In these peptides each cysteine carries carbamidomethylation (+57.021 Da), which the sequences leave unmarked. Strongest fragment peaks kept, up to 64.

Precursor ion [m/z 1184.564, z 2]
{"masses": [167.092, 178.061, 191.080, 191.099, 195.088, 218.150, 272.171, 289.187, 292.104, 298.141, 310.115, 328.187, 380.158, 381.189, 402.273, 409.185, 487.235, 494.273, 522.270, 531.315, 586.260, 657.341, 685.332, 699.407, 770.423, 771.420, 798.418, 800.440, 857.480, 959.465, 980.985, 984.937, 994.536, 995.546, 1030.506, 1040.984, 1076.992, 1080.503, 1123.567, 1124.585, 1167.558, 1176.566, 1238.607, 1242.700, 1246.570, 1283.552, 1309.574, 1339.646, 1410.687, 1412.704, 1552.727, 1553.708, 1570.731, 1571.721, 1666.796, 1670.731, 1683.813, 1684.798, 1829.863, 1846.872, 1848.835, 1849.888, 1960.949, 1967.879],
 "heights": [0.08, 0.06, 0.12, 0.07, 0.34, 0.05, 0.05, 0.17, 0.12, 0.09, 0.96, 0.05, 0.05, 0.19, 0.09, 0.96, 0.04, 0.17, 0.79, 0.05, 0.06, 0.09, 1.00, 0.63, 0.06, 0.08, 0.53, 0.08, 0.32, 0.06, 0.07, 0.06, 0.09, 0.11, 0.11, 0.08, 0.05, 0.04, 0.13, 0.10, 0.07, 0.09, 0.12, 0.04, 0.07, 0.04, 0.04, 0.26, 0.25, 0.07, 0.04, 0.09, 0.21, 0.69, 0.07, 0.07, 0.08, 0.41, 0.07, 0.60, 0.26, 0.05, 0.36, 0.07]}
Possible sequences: {"GHDVLYICATDEHGTPAELAAK": "secure"}
PTMs: only the fixed ones; Backbone bonds with an ion: 17 of 21; From protein: Methionine--tRNA ligase (metG, A0ABY3Z3T8); Taxon: Streptomyces rimosus; Neutral mass: 2367.113 Da; Residues the ladder does not order: G1-H2, G14-T15, P16-A17, A21-K22
Explained peaks: b6+ = 685.332, b3+ = 310.115, b4+ = 409.185, b5+ = 522.270, y7+ = 699.407, y17+ = 1846.872, b7+ = 798.418, b2+ = 195.088, y9+ = 857.480, y13+ = 1339.646, y14+ = 1410.687, y15+ = 1570.731, a4+ = 381.189, y3+ = 289.187, a5+ = 494.273, y11+ = 1123.567, y12+ = 1238.607, b3-H2O+ = 292.104, y4+ = 402.273, y15-NH3+ = 1553.708, a6+ = 657.341, internal PAE = 298.141, y10+ = 994.536, y16+ = 1683.813, a2+ = 167.092, y17-NH3+ = 1829.863, y16-NH3+ = 1666.796, a7+ = 770.423, y5+ = 531.315, y2+ = 218.150, internal DVL = 328.187, y15-H2O+ = 1552.727

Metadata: In terms of species, the sample is from Streptomyces rimosus subsp. rimosus. Sample details: material: cells. Digestion of the proteins employed trypsin. Acquisition was done on Q Exactive HF. The software merged each recognised isotope cluster into one peak at charge 1.